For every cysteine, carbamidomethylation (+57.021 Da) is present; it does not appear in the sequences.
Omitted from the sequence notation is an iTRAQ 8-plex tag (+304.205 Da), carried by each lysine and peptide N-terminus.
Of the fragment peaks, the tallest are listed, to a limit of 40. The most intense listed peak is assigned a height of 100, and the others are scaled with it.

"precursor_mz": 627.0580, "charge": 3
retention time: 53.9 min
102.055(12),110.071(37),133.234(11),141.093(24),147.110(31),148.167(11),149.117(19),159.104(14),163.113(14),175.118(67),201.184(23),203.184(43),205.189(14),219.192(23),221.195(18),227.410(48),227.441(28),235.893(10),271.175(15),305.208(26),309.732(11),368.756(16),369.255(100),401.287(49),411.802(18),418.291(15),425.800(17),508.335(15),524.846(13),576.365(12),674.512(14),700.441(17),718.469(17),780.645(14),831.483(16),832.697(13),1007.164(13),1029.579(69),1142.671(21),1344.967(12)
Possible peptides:
* KLPTMALDLLR, probability 99%
Elemental formula: C71[13C]14H151N21[15N]2O21S
Error: -3.4 ppm
Intensity explained: 40%
Cleavages seen: 6 of 10
Stretches of unproven order: P3-T4, A6-D8
Peak assignments: 175.118 -> y1+, 271.175 -> y2-NH3+, 369.255 -> b1++, 401.287 -> y3+, 425.800 -> b2++, 524.846 -> b4++, 700.441 -> y6+, 831.483 -> y7+, 1029.579 -> y9+, 1142.671 -> y10+

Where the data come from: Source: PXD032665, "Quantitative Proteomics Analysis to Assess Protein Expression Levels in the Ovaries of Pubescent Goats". organism=Capra hircus. The sample: strain: Anhui white goat; material: ovary; itraq mix: prepubertal and pubertal ovaries. Proteins were cut into peptides with trypsin. Instrument of acquisition: Q Exactive HF.